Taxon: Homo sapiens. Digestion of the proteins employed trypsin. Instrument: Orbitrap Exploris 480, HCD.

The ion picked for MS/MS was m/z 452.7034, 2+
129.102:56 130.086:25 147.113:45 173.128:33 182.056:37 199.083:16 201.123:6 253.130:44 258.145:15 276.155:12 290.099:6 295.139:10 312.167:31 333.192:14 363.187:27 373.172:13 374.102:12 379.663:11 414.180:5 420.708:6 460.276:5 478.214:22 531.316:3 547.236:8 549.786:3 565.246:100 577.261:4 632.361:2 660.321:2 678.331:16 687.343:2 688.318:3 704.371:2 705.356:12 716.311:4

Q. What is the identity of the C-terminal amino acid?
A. Lysine (K).

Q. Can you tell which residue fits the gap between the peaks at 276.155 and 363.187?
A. The two peaks differ by 87.032; this matches serine (S), residue mass 87.032.

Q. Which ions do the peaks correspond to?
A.
y1 +K: 147.113
y2 +E: 276.155
y3 +S: 363.187
y5 +DS: 565.246
y1-H2O: 129.102
y1-NH3: 130.086
y2-H2O: 258.145
y5-H2O: 547.236
a3: 312.167
int(DSS): 290.099

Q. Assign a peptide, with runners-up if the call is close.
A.
- THTDSSEK [fairly confident]